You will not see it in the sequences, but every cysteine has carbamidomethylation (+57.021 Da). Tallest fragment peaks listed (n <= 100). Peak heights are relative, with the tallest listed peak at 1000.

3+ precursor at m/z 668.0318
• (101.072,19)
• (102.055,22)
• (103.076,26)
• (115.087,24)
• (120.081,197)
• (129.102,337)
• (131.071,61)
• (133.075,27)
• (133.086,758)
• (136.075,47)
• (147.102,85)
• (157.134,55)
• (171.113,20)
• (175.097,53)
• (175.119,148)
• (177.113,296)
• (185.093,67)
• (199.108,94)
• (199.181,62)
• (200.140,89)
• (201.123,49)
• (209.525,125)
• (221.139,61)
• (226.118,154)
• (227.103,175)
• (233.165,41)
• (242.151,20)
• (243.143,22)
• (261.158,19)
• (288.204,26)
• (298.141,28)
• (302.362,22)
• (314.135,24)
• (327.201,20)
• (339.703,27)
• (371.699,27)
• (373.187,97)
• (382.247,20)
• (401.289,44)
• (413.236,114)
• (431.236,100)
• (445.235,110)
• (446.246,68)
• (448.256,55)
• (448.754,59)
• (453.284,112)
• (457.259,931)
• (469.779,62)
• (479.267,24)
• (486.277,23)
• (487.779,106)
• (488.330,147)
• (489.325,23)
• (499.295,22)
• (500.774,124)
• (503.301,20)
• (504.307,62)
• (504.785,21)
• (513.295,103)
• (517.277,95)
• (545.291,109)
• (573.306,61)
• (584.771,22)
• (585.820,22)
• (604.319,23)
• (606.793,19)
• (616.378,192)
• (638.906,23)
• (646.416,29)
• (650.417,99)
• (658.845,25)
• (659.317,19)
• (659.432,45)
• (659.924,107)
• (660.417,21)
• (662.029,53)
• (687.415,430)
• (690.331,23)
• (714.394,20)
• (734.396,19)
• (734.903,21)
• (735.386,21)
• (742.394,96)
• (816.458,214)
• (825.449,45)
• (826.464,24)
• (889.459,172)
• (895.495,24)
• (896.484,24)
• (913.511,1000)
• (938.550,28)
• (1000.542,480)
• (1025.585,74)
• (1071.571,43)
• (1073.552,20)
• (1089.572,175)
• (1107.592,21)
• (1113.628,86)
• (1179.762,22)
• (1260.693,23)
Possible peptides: {"AKLGM(ox)PQFLSPEAQSLLR": 0.99}
Error: +0.9 ppm
Matched intensity: 66%
Bond coverage: 12 of 17
Stretches of unproven order: A1-K2, L3-M5, P6-Q7, Q14-S15
Annotated peaks:
101.072,Q immonium
102.055,E immonium
120.081,F immonium
171.113,int LG
175.119,y1
177.113,b4-NH3++
185.093,int SP
199.108,int PE-CO
200.140,b2
201.123,int LS
226.118,int PQ
227.103,int PE
233.165,int FL-CO
261.158,int FL
288.204,y2
298.141,int PEA
314.135,int SPE
371.699,b7++
373.187,int PQF
401.289,y3
445.235,b8++
446.246,int KLGM(ox)
448.256,y8-H2O++
448.754,y8-H2O++ 13C
453.284,b5-CH4SO
457.259,y8++
500.774,y9++
517.277,b5
545.291,b10++
573.306,int PQFLS
616.378,y5
662.029,p-H2O+++
687.415,y6
714.394,a7
734.396,y13-H2O++
734.903,y13-NH3++
742.394,b7
816.458,y7
889.459,b8
895.495,y8-H2O
896.484,y8-NH3
913.511,y8
938.550,b9-CH4SO
1000.542,y9
1025.585,b10-CH4SO
1071.571,b10-H2O
1089.572,b10
1113.628,y10
1260.693,y11

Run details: Sample: Homo sapiens. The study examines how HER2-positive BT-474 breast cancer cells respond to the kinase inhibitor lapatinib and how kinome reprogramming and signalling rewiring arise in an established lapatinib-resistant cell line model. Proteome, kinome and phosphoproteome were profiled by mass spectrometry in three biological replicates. Peptides were generated by digestion with trypsin. Frag. method: HCD.